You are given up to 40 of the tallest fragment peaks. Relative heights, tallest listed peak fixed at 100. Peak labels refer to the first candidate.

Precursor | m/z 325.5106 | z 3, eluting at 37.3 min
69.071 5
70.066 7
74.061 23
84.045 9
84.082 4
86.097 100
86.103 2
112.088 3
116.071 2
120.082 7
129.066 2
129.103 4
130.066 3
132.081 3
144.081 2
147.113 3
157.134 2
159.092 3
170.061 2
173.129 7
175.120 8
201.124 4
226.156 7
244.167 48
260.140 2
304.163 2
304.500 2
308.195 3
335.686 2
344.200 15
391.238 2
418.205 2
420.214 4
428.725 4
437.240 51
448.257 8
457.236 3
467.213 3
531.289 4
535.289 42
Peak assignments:
74.061,a1
84.045,imm(E-H2O)
86.097,imm(L/I)
112.088,imm(R-NH3)
159.092,imm(W)
175.120,y1
260.140,a2
304.163,y2
335.686,y5-NH3^2
344.200,y5^2
418.205,y3
428.725,y6-NH3^2
437.240,y6^2
531.289,y4
Call: TWRLNER [0.99]
Formula: C42H67N15O12
Calculated monoisotopic mass: 973.5094 Da
Error: +0.6 ppm
Explained intensity: 56%
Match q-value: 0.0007
Order taken from the database: none

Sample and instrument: The sample originates from Homo sapiens. The sample: strain: U2OS; material: cells (histone gel bands from total extract). Protein digestion was performed with trypsin. The measurements used Q Exactive HF as the mass spectrometer and HCD for fragmentation.